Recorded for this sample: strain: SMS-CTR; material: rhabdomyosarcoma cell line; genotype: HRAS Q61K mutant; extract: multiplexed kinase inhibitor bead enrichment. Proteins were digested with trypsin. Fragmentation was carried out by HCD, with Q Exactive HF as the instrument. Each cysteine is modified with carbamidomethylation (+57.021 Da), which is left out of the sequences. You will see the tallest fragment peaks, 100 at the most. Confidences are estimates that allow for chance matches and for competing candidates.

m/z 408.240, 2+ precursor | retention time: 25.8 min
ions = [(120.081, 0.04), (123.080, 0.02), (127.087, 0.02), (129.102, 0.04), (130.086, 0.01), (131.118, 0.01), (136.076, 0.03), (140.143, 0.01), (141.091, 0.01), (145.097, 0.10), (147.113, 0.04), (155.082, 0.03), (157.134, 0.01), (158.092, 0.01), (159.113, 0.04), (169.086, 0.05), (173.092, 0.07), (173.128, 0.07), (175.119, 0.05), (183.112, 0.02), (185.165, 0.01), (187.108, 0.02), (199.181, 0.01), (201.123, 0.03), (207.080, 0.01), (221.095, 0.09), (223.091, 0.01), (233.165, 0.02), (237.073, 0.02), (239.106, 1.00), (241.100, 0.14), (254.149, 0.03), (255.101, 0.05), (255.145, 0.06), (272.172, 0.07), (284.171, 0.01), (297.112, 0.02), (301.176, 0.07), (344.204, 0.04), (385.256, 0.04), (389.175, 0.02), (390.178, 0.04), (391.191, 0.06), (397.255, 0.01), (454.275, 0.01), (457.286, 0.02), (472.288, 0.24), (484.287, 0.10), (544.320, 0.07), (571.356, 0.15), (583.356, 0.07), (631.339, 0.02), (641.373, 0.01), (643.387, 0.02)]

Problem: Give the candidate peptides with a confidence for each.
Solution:
* LMVLSPR	very likely

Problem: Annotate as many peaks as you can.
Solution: [(158.09, "y1-NH3"), (175.12, "y1"), (255.15, "y2-NH3"), (272.17, "y2"), (344.20, "b3"), (454.28, "y4-H2O"), (457.29, "b4"), (472.29, "y4"), (544.32, "b5"), (571.36, "y5"), (641.37, "b6")]

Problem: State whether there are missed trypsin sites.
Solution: No.

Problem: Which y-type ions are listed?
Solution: y1, y2, y4 and y5.

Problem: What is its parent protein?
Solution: Clathrin heavy chain 1 (CLTC, Q00610), residues 1423 to 1429.